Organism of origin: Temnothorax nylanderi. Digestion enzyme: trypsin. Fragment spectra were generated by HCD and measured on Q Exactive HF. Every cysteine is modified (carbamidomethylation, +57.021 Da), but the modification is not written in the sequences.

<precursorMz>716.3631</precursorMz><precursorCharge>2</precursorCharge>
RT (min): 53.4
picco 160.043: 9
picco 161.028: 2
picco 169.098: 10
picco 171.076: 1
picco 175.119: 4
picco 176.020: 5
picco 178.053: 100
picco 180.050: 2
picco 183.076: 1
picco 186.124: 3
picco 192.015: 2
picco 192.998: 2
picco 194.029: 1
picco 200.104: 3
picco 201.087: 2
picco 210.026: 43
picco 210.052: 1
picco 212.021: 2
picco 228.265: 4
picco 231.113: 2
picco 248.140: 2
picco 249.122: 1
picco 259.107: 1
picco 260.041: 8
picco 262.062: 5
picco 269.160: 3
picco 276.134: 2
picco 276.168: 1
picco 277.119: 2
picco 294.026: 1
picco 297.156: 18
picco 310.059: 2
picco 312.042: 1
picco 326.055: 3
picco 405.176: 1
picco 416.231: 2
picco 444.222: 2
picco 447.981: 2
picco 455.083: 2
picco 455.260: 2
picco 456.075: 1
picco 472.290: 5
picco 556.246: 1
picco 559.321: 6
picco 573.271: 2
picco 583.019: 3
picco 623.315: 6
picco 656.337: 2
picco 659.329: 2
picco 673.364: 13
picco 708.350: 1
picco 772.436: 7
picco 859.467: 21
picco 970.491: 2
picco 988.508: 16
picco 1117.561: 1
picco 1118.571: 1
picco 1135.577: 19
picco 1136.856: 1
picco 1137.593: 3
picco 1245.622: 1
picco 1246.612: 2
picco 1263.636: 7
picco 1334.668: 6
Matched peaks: 169.098 (b2) | 175.119 (y1) | 200.104 (int. AQ) | 248.140 (int. QF-CO) | 249.122 (int. FE-CO) | 259.107 (int. FE-H2O) | 269.160 (a3) | 276.134 (int. QF) | 276.168 (y2) | 277.119 (int. FE) | 297.156 (b3) | 405.176 (int. QFE) | 416.231 (a4) | 444.222 (b4) | 455.260 (y4-NH3) | 472.290 (y4) | 556.246 (b5-NH3) | 559.321 (y5) | 573.271 (b5) | 623.315 (y11-H2O 2+) | 656.337 (y6-NH3) | 659.329 (y12-NH3 2+) | 673.364 (y6) | 772.436 (y7) | 859.467 (y8) | 970.491 (y9-H2O) | 988.508 (y9) | 1117.561 (y10-H2O) | 1118.571 (y10-H2O isotope) | 1135.577 (y10) | 1245.622 (y11-H2O) | 1246.612 (y11-NH3) | 1263.636 (y11) | 1334.668 (y12)
Possible identities:
1) PAQFESVNSPVTR | 99%
Chemical formula: C62H98N18O21
Error: -2.6 ppm
Cleavages seen: 11 of 12
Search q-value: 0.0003
Order not shown by the fragments: P10-V11